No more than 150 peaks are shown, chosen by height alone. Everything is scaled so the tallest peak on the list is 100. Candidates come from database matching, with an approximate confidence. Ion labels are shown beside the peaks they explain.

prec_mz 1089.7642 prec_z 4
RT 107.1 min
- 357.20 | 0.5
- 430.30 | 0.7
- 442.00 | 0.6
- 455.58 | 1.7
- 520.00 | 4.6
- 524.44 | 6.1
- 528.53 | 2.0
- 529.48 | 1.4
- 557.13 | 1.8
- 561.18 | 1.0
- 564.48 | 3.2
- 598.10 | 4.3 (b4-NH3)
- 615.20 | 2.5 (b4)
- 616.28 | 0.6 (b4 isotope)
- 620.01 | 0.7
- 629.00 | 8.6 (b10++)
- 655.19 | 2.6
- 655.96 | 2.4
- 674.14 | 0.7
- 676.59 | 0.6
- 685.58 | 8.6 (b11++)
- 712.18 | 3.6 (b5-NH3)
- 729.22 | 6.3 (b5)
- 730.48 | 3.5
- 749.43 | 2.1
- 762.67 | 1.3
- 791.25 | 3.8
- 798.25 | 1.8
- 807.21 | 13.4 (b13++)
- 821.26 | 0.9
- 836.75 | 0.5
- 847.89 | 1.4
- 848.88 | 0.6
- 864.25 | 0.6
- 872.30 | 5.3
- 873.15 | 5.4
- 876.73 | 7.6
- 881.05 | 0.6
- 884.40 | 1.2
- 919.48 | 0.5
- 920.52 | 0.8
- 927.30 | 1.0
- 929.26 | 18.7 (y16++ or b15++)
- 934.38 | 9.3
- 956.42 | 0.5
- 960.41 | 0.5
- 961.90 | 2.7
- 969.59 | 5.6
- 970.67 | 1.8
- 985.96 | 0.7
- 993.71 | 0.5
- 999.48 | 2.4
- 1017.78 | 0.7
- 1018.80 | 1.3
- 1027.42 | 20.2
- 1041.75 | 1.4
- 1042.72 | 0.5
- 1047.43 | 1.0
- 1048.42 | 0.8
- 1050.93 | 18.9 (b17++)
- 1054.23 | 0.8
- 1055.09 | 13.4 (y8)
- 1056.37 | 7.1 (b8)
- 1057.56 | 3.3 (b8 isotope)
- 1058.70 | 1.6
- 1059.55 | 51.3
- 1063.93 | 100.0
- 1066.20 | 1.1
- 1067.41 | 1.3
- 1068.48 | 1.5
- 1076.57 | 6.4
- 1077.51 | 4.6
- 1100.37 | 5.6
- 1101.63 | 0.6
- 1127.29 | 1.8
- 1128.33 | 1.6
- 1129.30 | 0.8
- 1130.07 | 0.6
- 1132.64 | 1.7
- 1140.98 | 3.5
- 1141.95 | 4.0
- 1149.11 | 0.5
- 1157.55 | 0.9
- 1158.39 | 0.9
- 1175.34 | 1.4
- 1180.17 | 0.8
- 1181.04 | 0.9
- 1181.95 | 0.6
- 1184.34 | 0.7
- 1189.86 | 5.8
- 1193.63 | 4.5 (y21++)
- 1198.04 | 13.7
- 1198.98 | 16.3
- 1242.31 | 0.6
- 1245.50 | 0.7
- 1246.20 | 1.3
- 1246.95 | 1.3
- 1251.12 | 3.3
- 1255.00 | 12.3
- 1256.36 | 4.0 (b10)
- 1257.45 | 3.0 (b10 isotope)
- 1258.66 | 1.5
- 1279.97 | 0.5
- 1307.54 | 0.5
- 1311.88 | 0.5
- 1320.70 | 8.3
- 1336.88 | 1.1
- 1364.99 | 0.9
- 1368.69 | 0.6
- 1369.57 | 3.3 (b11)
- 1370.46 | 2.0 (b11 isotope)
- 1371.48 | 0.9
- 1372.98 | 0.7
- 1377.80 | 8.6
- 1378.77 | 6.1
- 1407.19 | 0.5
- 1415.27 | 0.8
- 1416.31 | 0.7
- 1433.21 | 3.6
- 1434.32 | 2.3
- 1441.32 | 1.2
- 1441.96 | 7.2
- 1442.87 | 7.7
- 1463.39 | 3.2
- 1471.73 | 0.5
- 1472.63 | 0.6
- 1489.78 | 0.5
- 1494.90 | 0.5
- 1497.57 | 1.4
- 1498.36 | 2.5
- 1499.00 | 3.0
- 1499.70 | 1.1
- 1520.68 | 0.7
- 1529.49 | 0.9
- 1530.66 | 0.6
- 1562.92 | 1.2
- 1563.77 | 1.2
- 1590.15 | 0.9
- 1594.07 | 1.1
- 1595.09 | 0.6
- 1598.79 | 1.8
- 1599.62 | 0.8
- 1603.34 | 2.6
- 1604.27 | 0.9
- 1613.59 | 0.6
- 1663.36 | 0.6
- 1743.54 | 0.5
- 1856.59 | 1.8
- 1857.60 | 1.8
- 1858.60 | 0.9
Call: (+229.16)-SLGQNPTEAELQDMINEVDADGNGTIDFPEFLTM(+57.02)MAR
Estimated confidence: doubtful, 10%
Close rivals: (+229.16)-SLGQNPTEAELQDMINEVDADGNGTIDFPEFLTMM(+57.02)AR [doubtful, 10%]; (+229.16)-SLGQNPTEAELQDM(+57.02)INEVDADGNGTIDFPEFLTMMAR [doubtful, 5%]

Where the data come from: Derived from Mus musculus. The protease used was trypsin. The experiment used CID for fragmentation. The fragment scans are low resolution (about ±0.5 m/z).